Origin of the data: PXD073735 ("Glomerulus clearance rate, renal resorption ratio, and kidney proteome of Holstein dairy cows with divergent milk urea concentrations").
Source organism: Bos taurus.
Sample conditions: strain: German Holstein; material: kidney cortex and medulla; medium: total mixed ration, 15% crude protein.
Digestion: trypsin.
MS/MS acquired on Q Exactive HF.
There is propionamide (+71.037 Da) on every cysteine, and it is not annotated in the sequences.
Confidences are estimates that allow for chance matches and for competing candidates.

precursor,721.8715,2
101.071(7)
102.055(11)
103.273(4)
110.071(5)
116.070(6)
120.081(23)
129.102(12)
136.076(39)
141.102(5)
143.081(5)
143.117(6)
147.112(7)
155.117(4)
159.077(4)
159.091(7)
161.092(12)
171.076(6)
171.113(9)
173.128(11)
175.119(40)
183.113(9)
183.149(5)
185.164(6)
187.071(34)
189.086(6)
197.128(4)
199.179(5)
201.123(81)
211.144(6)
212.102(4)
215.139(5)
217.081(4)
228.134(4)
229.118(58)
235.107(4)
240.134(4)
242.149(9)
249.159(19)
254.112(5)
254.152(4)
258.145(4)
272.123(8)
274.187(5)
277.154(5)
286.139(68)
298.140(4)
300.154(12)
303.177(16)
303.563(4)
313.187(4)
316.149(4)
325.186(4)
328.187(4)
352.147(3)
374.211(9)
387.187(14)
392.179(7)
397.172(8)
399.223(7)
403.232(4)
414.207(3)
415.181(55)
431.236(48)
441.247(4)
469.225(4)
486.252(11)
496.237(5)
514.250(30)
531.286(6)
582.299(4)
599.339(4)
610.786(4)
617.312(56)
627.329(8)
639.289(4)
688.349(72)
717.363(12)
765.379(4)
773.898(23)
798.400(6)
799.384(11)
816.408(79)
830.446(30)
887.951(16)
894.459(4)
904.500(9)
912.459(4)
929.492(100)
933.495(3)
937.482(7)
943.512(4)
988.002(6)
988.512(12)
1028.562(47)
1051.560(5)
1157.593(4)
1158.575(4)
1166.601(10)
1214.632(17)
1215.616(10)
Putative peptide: DLGEVLQAWGAGAR [very strong]
Mods: none
Theoretical neutral mass: 1441.7314 Da
Mass error: -2.0 ppm
Share of listed intensity explained: 67%
From protein: Coiled-coil domain-containing protein 22 (CCDC22, Q1RMI8)
Position in protein: 271-284
Species: Bos taurus
Measured neutral mass: 1441.728 Da
Order not fixed by the main ion series: D1-L2, G12-A13
Identified fragments: {"101.071": "Q immonium", "102.055": "E immonium", "143.117": "int LG-CO", "159.077": "int GE-CO", "159.091": "W immonium", "171.113": "int LG", "175.119": "y1", "187.071": "int GE", "201.123": "a2", "229.118": "b2", "242.149": "int LQ", "258.145": "a3", "286.139": "b3", "300.154": "int LGE", "303.177": "y3", "313.187": "int LQA", "374.211": "y4", "387.187": "a4", "397.172": "b4-H2O", "399.223": "int LGEV", "414.207": "y5-NH3", "415.181": "b4", "431.236": "y5", "486.252": "a5", "496.237": "b5-H2O", "514.250": "b5", "599.339": "a6", "617.312": "y6", "627.329": "b6", "688.349": "y7", "799.384": "y8-NH3", "816.408": "y8", "912.459": "y9-NH3", "929.492": "y9", "1028.562": "y10", "1157.593": "y11", "1214.632": "y12"}